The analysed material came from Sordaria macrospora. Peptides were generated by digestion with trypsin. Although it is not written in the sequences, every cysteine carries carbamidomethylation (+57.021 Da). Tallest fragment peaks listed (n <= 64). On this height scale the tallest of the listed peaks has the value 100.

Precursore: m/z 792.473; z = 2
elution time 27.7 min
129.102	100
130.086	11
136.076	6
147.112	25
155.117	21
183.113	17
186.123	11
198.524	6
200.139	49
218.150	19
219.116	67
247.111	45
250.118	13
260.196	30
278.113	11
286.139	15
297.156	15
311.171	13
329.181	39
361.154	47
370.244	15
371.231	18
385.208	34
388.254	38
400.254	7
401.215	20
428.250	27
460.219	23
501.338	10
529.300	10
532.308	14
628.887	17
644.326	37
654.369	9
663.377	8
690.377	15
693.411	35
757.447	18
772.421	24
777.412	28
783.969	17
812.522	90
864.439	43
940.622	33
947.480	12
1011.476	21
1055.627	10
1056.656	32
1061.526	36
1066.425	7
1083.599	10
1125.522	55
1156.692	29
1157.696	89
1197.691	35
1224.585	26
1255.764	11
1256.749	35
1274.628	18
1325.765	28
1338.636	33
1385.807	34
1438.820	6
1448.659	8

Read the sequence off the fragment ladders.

Precursor neutral mass is 1582.931 Da (m/z 792.473, charge state 2+).

y ladder (C-terminus first), start = water + proton (19.018):
y1 147.112: +128.094 = K
y2 260.196: +113.084 = L/I
y3 388.254: +128.058 = Q
y4 501.338: +113.084 = L/I
y 812.522: +311.184 = an unassigned stretch
y 940.622: +128.100 = K
y 1156.692: +216.070 = possibly D + T, or E + S
y 1255.764: +99.072 = V
Delta mass, final y ion to intact peptide (MH+): 328.17 = an unassigned stretch

b series read N-terminus first; origin at a proton (1.007):
b2 200.139: +199.132 = possibly A + K
b3 329.181: +129.042 = E
b4 428.250: +99.069 = V
b5 529.300: +101.050 = T
b6 644.326: +115.026 = D
b7 772.421: +128.095 = K
b 1083.599: +311.178 = an unassigned stretch

Putting the steps together: {199.132}EVTDK{311.178}LQLK. This is not a full sequence. Mass does not tell L from I, so L stands for either.

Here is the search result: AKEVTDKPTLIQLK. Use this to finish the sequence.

199.132 = AK (calculated 199.132)
311.178 = PTL (calculated 311.185)
Calculated mass 1582.929 Da; observed 1582.931 Da.

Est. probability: 99%
Peaks accounted for: y1-H2O+ at 129.102, y1-NH3+ at 130.086, y1+ at 147.112, b2-NH3+ at 183.113, b2+ at 200.139, y2+ at 260.196, b3-H2O+ at 311.171, b3+ at 329.181, y3-H2O+ at 370.244, y3-NH3+ at 371.231, y3+ at 388.254, a4+ at 400.254, b4+ at 428.250, y4+ at 501.338, b5+ at 529.300, b6+ at 644.326, b12-NH3++ at 654.369, b7+ at 772.421, y7+ at 812.522, y8+ at 940.622, b10+ at 1083.599, y10+ at 1156.692, y11+ at 1255.764